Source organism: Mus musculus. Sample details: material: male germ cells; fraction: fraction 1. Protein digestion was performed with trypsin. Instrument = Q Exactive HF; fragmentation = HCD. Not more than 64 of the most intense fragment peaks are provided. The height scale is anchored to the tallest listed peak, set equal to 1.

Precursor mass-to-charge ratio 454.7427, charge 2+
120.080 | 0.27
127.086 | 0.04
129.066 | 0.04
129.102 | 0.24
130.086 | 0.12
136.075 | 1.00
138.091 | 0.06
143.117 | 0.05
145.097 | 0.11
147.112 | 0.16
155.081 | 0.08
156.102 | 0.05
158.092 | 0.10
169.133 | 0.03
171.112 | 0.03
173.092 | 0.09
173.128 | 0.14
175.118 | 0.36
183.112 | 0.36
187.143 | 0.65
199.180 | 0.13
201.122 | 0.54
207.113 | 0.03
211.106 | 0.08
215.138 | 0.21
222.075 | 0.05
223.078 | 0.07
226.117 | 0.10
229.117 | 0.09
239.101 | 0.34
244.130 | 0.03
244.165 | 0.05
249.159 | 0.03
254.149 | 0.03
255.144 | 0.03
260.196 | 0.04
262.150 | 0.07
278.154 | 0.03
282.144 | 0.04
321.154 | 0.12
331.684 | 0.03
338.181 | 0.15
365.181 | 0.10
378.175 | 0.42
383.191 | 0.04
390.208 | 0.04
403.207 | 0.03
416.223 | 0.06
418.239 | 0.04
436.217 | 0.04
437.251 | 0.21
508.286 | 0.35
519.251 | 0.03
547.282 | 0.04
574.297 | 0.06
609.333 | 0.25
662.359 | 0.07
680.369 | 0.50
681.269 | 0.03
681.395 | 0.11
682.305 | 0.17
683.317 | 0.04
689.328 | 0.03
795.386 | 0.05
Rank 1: EVATAVYR, secure
Molecular formula: C40H65N11O13
Monoisotopic mass: 907.4763 Da
Precursor mass error: -6.0 ppm
Matched intensity: 49%
From protein: Condensin-2 complex subunit G2 (Ncapg2, Q6DFV1)
Location: 1098-1105
Measured neutral mass: 907.471 Da
Peak identities: 175.118 = y1; 338.181 = y2; 437.251 = y3; 508.286 = y4; 609.333 = y5; 680.369 = y6; 229.117 = b2; 158.092 = y1-NH3; 321.154 = y2-NH3; 662.359 = y6-H2O; 331.684 = y6-H2O++; 211.106 = b2-H2O; 282.144 = b3-H2O; 383.191 = b4-H2O; 201.122 = a2; 143.117 = int VA-CO; 145.097 = int AT-CO; 155.081 = int AT-H2O; 171.112 = int VA; 173.092 = int AT; 226.117 = int ATA-H2O; 244.130 = int ATA; 136.075 = immonium Y